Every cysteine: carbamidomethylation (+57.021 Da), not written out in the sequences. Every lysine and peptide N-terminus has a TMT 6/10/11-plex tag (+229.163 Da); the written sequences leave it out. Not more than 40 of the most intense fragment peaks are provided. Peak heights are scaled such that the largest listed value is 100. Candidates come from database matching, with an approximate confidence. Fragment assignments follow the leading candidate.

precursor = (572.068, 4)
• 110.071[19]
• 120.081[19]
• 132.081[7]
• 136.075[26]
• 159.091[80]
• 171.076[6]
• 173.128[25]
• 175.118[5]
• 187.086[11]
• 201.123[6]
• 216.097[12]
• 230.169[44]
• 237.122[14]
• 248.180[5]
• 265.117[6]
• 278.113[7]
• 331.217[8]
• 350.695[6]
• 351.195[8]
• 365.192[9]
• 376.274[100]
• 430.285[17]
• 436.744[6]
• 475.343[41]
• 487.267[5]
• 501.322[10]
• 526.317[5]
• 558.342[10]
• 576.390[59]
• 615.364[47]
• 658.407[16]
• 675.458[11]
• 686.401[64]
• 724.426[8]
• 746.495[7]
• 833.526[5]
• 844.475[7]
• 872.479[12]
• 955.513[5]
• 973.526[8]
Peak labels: y1+ at 376.274, imm. W at 159.091, b6+ at 686.401, y3+ at 576.390, b5+ at 615.364, whole tag at 230.169, y2+ at 475.343, imm. Y at 136.075, internal-VT-CO at 173.128, b2+ at 430.285, a6+ at 658.407, internal-TY-CO at 237.122, internal-NT at 216.097, b7+ at 872.479, y4+ at 675.458, b4+ at 558.342, b3+ at 501.322, b1+ at 331.217, b8+ at 973.526, internal-YN at 278.113, y5+ at 746.495, internal-VT at 201.123, internal-TY at 265.117, b8-H2O+ at 955.513, y6+ at 833.526
Interpretation: TVAGGAWTYNTTSAVTVK
Reliability: very high, 99%
Mods: only the fixed ones
Formula: C97[13C]8H167N23[15N]2O31
Monoisotopic mass: 2284.2469 Da
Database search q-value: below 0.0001
Protein: Large ribosomal subunit protein eL43 (Rpl37a, P61514)
Protein positions: 63-80
Taxon: Mus musculus
Order not fixed by the main ion series: Y9-T12

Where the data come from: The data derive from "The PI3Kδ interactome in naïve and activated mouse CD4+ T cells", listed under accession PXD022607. Sample origin: Mus musculus. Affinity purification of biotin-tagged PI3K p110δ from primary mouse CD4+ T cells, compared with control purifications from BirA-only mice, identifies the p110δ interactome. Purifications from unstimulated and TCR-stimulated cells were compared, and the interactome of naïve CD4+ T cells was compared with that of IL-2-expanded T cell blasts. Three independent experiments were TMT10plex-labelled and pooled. The sample: material: CD4+ T cell blasts; extract: streptavidin affinity purification; mixed: p110δ-AviTag vs control pull-down, unstimulated vs TCR-stimulated. The protease used was trypsin. Fragment spectra were generated by HCD and measured on Q Exactive Plus.